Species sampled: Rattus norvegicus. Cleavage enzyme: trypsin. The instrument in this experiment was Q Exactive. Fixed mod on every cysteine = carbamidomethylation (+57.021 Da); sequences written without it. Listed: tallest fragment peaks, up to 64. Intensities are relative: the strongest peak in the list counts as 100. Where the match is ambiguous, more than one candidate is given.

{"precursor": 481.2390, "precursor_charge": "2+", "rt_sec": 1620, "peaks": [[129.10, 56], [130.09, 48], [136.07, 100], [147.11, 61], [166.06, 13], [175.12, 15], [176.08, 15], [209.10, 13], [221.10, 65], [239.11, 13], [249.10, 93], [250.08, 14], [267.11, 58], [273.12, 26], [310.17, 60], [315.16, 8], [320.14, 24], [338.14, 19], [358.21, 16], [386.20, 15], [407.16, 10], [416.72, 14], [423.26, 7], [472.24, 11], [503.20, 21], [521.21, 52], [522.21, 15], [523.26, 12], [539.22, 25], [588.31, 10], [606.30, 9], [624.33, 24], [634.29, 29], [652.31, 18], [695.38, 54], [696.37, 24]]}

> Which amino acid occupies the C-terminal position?
The residue is lysine (K).

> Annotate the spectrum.
147.11 y1 +K
310.17 y2 +Y
423.26 y3 +I
624.33 y5 +SN
695.38 y6 +A
416.72 y7 2+ +H
267.11 b2 +EH
338.14 b3 +A
539.22 b5 +SN
652.31 b6 +I
129.10 y1-H2O
130.09 y1-NH3
249.10 b2-H2O
320.14 b3-H2O
407.16 b4-H2O
521.21 b5-H2O
634.29 b6-H2O
239.11 a2
472.24 p-H2O 2+
209.10 internal-HA
273.12 internal-ASN
136.07 imm(Y)

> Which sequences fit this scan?
EHASNIYK - 99%

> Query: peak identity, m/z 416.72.
The ion observed at m/z 416.72 is y7 2+. It represents the last 7 residues (HASNIYK), charge 2+.